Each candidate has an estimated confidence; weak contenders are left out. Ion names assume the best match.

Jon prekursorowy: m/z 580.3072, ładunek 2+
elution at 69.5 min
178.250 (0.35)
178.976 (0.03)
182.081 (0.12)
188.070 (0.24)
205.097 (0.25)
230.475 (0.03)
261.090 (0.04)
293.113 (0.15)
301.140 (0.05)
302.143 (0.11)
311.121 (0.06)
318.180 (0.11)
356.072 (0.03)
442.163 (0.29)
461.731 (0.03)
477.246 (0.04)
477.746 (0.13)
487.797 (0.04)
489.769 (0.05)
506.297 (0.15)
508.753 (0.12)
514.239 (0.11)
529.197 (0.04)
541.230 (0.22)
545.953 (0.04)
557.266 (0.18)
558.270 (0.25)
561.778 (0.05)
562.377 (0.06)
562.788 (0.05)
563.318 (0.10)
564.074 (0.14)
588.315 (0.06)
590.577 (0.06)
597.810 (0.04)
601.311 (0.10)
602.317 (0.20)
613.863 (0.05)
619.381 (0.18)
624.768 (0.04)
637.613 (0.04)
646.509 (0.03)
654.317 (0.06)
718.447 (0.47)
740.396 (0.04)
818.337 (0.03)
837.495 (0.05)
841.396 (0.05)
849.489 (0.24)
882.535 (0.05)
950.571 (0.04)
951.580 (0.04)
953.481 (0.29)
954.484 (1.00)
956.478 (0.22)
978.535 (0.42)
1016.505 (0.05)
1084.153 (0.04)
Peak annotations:
- 182.081: y1
- 311.121: y2
- 442.163: y3
- 541.230: y4
- 654.317: y5
- 506.297: b4
- 619.381: b5
- 718.447: b6
- 849.489: b7
- 978.535: b8
- 489.769: b8++
- 293.113: y2-H2O
Sequence: KTLYLVMEY (very strong, 99%)
Formula: C55H86N10O15S
Monoisotopic mass: 1158.5995 Da
Precursor mass error: +0.3 ppm
Backbone bonds with an ion: 5 of 8
Order not shown by the fragments: K1-Y4

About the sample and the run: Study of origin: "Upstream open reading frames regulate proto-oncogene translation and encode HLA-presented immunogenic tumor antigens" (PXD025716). Sample from Homo sapiens. Sample details: material: CD34-enriched hematopoietic progenitor cells from mobilized blood; clinical group: benign (no hematological malignancy); extract: HLA class I peptides (W6/32 immunoaffinity); method: nano-LC-MS/MS, Orbitrap Fusion Lumos, CID, positive. No protease digestion was performed before the peptides were measured. Method used for fragmentation: CID.